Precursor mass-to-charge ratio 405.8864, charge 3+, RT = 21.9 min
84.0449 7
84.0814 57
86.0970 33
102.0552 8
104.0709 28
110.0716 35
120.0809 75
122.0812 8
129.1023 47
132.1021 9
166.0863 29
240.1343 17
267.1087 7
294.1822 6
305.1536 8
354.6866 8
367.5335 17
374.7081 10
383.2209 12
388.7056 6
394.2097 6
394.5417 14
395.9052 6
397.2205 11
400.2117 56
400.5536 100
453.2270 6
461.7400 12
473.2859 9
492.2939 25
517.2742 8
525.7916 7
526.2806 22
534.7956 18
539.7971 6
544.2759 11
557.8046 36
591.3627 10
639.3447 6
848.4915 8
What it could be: {"KERELHEKF": 0.99}
Modified residues: none; Elemental formula: C54H86N16O16; Error: -2.8 ppm; Backbone bonds with an ion: 4 of 8; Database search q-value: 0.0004; Protein's organism: Homo sapiens; Precursor neutral mass: 1214.637 Da
Peaks accounted for:
84.04 → imm(E-H2O)
84.08 → imm(K-NH3)
86.10 → imm(L/I)
102.06 → imm(E)
110.07 → imm(H)
120.08 → imm(F)
166.09 → y1
240.13 → b2-H2O
294.18 → y2
388.71 → b6-NH3^2+
397.22 → b6^2+
400.21 → p-NH3^3+
453.23 → b7-NH3^2+
461.74 → b7^2+
517.27 → b8-NH3^2+
525.79 → b8^2+
544.28 → y8^2+
639.34 → b5-NH3

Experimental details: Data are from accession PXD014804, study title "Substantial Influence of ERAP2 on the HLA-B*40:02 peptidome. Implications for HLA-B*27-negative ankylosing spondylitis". Material from Homo sapiens was analysed. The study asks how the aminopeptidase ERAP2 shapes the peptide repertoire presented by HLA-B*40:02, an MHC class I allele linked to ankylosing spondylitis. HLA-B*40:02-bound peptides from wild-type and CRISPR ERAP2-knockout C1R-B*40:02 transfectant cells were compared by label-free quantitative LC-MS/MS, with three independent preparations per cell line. Conditions of this sample: strain: HMy2.C1R transfected with HLA-B*40:02; material: B lymphoblastoid cells; extract: HLA class I-bound peptides (W6/32 immunoaffinity, acid elution). Digestion: none; peptides measured without protease treatment. Fragmentation was carried out by HCD, with Q Exactive as the instrument.